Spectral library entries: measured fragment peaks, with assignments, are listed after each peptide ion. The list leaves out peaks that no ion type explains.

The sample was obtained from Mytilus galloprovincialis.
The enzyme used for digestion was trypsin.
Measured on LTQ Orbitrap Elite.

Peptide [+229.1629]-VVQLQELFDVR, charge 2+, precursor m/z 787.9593
101.071 | 3 imm. Q; 120.080 | 8 imm. F; 158.092 | 5 y(1)-NH3; 175.119 | 25 y(1); 228.134 | 5 internal-VQ; 230.170 | 49 cleaved tag; 242.149 | 4 internal-QL; 257.160 | 5 y(2)-NH3; 258.108 | 4 internal-QE; 263.102 | 2 internal-FD
274.187 | 100 y(2); 301.243 | 21 a(1); 329.238 | 25 b(1); 353.182 | 3 internal-LQE-H2O; 370.208 | 3 internal-QLQ; 371.192 | 6 internal-LQE; 372.188 | 3 y(3)-NH3; 389.215 | 4 y(3); 400.313 | 3 a(2); 428.307 | 18 b(2)
519.257 | 3 y(4)-NH3; 528.370 | 3 a(3); 556.365 | 32 b(3); 641.449 | 5 a(4); 649.368 | 8 y(5); 669.448 | 17 b(4); 769.513 | 3 a(5); 797.505 | 17 b(5); 906.465 | 6 y(7); 926.549 | 26 b(6)
1019.555 | 12 y(8); 1039.633 | 5 b(7); 1130.585 | 5 y(9)-NH3; 1147.601 | 17 y(9); 1246.672 | 30 y(10); 1301.727 | 14 b(9)
Assignment confidence: 0.99

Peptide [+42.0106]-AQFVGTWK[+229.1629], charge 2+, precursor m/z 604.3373
101.070 | 55 imm. Q; 114.054 | 32 b(1); 120.080 | 30 imm. F; 214.118 | 11 a(2); 230.169 | 35 cleaved tag; 242.113 | 91 b(2); 376.275 | 46 y(1); 389.183 | 25 b(3); 562.353 | 31 y(2); 702.412 | 21 y(4)-H2O
720.423 | 100 y(4); 819.486 | 28 y(5)
Assignment confidence: 0.99

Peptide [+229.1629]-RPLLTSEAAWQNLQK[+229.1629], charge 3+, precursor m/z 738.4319
101.070 | 6 imm. Q; 159.091 | 65 imm. W; 230.170 | 25 cleaved tag; 243.108 | 5 internal-QN; 376.275 | 26 y(1); 386.270 | 7 b(1); 487.307 | 8 y(2)-NH3; 504.333 | 22 y(2); 579.379 | 4 b(3)-NH3; 617.417 | 17 y(3)
714.432 | 8 y(4)-NH3; 731.460 | 33 y(4); 842.492 | 23 y(5)-NH3; 859.514 | 15 y(5); 998.620 | 11 a(7); 1026.608 | 29 b(7); 1045.590 | 6 y(6); 1069.651 | 22 a(8); 1080.614 | 4 b(8)-NH3; 1097.642 | 24 b(8)
1140.691 | 100 a(9); 1151.655 | 6 b(9)-NH3; 1168.686 | 65 b(9); 1326.770 | 39 a(10); 1354.760 | 9 b(10)
Assignment confidence: 0.99